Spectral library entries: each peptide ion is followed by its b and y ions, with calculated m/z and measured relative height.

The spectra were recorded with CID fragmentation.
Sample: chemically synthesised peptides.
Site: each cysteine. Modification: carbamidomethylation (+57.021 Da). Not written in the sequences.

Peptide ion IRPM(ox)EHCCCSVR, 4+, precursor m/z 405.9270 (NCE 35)
135.600(1) b2++,
137.597(1) y2++,
175.119(6) y1,
181.113(2) y3++,
184.126(1) b3++,
257.644(1) b4++,
261.129(3) y4++,
270.192(15) b2,
274.187(37) y2,
314.142(2) b7+++,
322.165(1) b5++,
326.795(1) y7+++,
361.219(69) y3,
367.245(4) b3,
367.486(7) b8+++,
369.809(3) y8+++,
390.695(24) b6++,
420.830(9) b9+++,
421.159(9) y6++,
451.172(100) y10+++,
470.710(3) b7++,
489.689(2) y7++,
503.206(19) y11+++,
514.281(7) b4,
521.250(9) y4,
550.725(30) b8++,
554.210(3) y8++,
627.728(1) y9++,
630.741(10) b9++,
643.323(1) b5,
674.257(4) b10++,
676.254(5) y10++,
681.281(1) y5,
780.382(1) b6,
841.311(1) y6,
940.413(1) b7

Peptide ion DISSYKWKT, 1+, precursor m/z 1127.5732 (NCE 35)
316.150(1) b3,
403.182(1) b4,
434.240(3) y3,
562.335(6) y4,
566.246(8) b5,
694.341(9) b6,
725.398(3) y5,
812.430(4) y6,
880.420(100) b7,
899.462(7) y7,
1008.515(54) b8,
1012.546(19) y8

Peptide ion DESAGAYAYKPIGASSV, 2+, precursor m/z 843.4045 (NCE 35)
245.077(1) b2,
292.150(9) y3,
332.109(2) b3,
363.187(3) y4,
403.146(2) b4,
420.209(10) y5,
460.167(4) b5,
461.256(1) y9++,
531.205(19) b6,
533.293(3) y6,
577.262(1) b11++,
578.306(1) y11++,
630.346(69) y7,
633.804(2) b12++,
642.335(2) y13++,
662.314(2) b13++,
677.854(9) y14++,
694.268(33) b7,
697.833(15) b14++,
721.370(14) y15++,
741.349(27) b15++,
758.441(88) y8,
765.305(43) b8,
784.865(14) b16++,
785.891(15) y16++,
921.504(86) y9,
928.368(63) b9,
992.541(100) y10,
1056.463(34) b10,
1153.516(2) b11,
1155.604(80) y11,
1226.642(10) y12,
1266.600(47) b12,
1283.663(21) y13,
1323.622(6) b13,
1354.700(6) y14,
1394.659(42) b14,
1441.732(2) y15,
1481.691(5) b15,
1568.723(1) b16

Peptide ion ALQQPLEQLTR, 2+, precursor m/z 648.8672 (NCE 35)
185.128(1) b2,
276.167(5) y2,
313.187(11) b3,
380.222(1) y6++,
389.251(5) y3,
428.748(10) y7++,
441.246(15) b4,
492.777(3) y8++,
517.309(11) y4,
538.298(1) b5,
556.807(36) y9++,
613.349(4) y10++,
646.352(1) y5,
759.436(3) y6,
780.425(5) b7,
856.489(100) y7,
908.484(3) b8,
984.547(29) y8,
1021.568(5) b9,
1112.606(3) y9,
1122.615(3) b10,
1225.690(1) y10

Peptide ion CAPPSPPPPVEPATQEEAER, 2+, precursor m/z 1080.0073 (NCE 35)
304.162(1) y2,
329.128(1) b3,
375.199(1) y3,
426.181(1) b4,
504.241(1) y4,
513.213(2) b5,
580.265(1) y10++,
610.265(1) b6,
633.284(1) y5,
707.318(1) b7,
726.852(4) y13++,
761.342(1) y6,
775.378(2) y14++,
804.371(1) b8,
823.905(20) y15++,
862.390(1) y7,
867.421(1) y16++,
901.424(1) b9,
915.947(1) y17++,
933.427(1) y8,
964.473(100) y18++,
1000.492(1) b10,
1030.480(5) y9,
1129.535(2) b11,
1159.523(2) y10,
1226.587(1) b12,
1258.591(1) y11,
1297.625(1) b13,
1355.644(1) y12,
1398.672(1) b14,
1452.697(2) y13,
1526.731(1) b15,
1549.749(3) y14,
1646.802(8) y15,
1655.773(1) b16,
1733.834(1) y16,
1784.816(1) b17,
1830.887(1) y17,
1855.853(1) b18,
1927.940(1) y18,
1984.896(1) b19

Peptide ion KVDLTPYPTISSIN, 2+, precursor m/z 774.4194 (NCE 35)
228.171(1) b2,
246.145(2) y2,
333.177(2) y3,
343.198(5) b3,
409.226(1) b7++,
420.209(10) y4,
456.282(41) b4,
508.277(1) b9++,
533.293(3) y5,
557.329(98) b5,
564.819(7) b10++,
608.335(5) b11++,
634.341(37) y6,
651.851(16) b12++,
654.382(3) b6,
708.393(45) b13++,
731.393(69) y7,
817.445(100) b7,
894.457(4) y8,
914.498(3) b8,
991.509(81) y9,
1015.546(11) b9,
1092.557(33) y10,
1128.630(60) b10,
1205.641(3) y11,
1215.662(15) b11,
1302.694(13) b12,
1320.668(2) y12,
1415.778(1) b13,
1419.737(2) y13

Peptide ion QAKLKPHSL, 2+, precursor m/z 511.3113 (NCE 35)
200.103(9) b2,
219.134(13) y2,
221.145(1) b4++,
328.198(6) b3,
356.193(17) y3,
402.248(44) b7++,
411.763(48) y7++,
441.282(23) b4,
445.764(92) b8++,
453.246(100) y4,
569.377(16) b5,
581.341(62) y5,
694.425(52) y6,
803.489(6) b7,
822.520(30) y7,
893.557(2) y8

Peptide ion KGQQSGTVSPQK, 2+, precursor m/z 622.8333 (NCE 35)
314.182(13) b3,
330.190(40) y6++,
372.224(85) y3,
402.217(9) y8++,
459.256(100) y4,
485.751(13) b10++,
558.786(38) y11++,
687.342(23) b7,
786.410(89) b8,
803.426(76) y8,
873.442(63) b9,
931.484(17) y9,
970.495(14) b10,
1098.554(42) b11,
1116.564(43) y11

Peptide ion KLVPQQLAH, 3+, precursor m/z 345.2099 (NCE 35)
114.061(1) y2++,
121.597(1) b2++,
156.077(53) y1,
171.131(4) b3++,
219.657(5) b4++,
227.114(23) y2,
234.632(8) y4++,
242.186(10) b2,
283.687(99) b5++,
298.661(7) y5++,
340.198(62) y3,
341.255(10) b3,
347.188(1) y6++,
347.716(1) b6++,
396.722(17) y7++,
404.258(21) b7++,
438.307(10) b4,
439.777(5) b8++,
453.264(8) y8++,
468.257(100) y4,
566.366(16) b5,
596.315(4) y5,
693.368(1) y6,
694.425(5) b6,
807.509(1) b7

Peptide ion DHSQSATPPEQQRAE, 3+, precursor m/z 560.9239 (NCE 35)
188.103(1) y3++,
219.098(1) y2,
234.596(1) b4++,
252.132(1) y4++,
253.093(1) b2,
278.112(1) b5++,
313.630(1) b6++,
316.162(1) y5++,
340.125(1) b3,
364.154(4) b7++,
375.199(2) y3,
380.683(1) y6++,
412.680(1) b8++,
429.209(2) y7++,
461.207(1) b9++,
468.184(2) b4,
477.736(100) y8++,
503.257(4) y4,
525.728(2) b10++,
528.259(4) y9++,
555.216(1) b5,
589.757(2) b11++,
607.294(1) y11++,
626.253(3) b6,
631.316(3) y5,
653.787(3) b12++,
671.323(1) y12++,
714.839(1) y13++,
727.301(33) b7,
731.837(6) b13++,
760.358(1) y6,
767.356(5) b14++,
783.369(1) y14++,
824.353(1) b8,
857.411(14) y7,
921.406(1) b9,
954.464(4) y8,
1050.449(1) b10,
1055.512(1) y9,
1126.549(1) y10,
1178.507(1) b11

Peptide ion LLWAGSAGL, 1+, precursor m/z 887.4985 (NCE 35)
260.160(1) y3,
347.193(1) y4,
404.214(5) y5,
413.255(5) b3,
475.251(26) y6,
484.292(23) b4,
541.313(20) b5,
628.345(29) b6,
661.330(61) y7,
699.382(100) b7,
756.404(54) b8,
774.414(4) y8

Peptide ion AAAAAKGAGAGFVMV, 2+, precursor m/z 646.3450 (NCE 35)
214.119(3) b3,
249.127(30) y2,
271.158(1) b7++,
285.156(8) b4,
306.677(1) b8++,
335.188(1) b9++,
348.195(6) y3,
356.193(12) b5,
399.217(1) b11++,
472.751(10) b12++,
484.288(10) b6,
495.264(13) y4,
504.271(1) y11++,
522.285(100) b13++,
539.789(7) y12++,
541.309(5) b7,
552.285(24) y5,
575.308(11) y13++,
587.805(79) b14++,
612.346(35) b8,
623.322(32) y6,
669.368(12) b9,
680.344(31) y7,
740.405(23) b10,
751.381(2) y8,
797.426(7) b11,
808.402(20) y9,
936.497(14) y10,
944.495(34) b12,
1007.534(9) y11,
1043.563(96) b13,
1078.571(3) y12,
1149.609(1) y13,
1174.604(1) b14,
1220.646(1) y14

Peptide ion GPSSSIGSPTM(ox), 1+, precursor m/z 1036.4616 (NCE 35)
329.146(2) b4,
364.154(100) y3,
416.178(2) b5,
451.186(42) y4,
508.207(53) y5,
529.262(18) b6,
586.283(10) b7,
621.291(46) y6,
673.315(67) b8,
708.323(34) y7,
770.368(6) b9,
795.355(27) y8,
871.416(42) b10,
882.387(11) y9,
979.440(4) y10

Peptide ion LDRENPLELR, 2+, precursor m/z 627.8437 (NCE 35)
175.119(1) y1,
229.118(1) b2,
288.203(23) y2,
314.195(1) y5++,
314.656(1) b5++,
363.182(1) b6++,
371.216(1) y6++,
385.219(5) b3,
417.246(3) y3,
484.246(3) b8++,
513.788(100) y8++,
514.262(100) b4,
530.330(2) y4,
540.788(2) b9++,
571.302(3) y9++,
628.305(1) b5,
725.358(1) b6,
741.425(11) y6,
838.442(5) b7,
870.468(10) y7,
967.484(33) b8,
1026.569(1) y8,
1080.568(11) b9,
1141.596(1) y9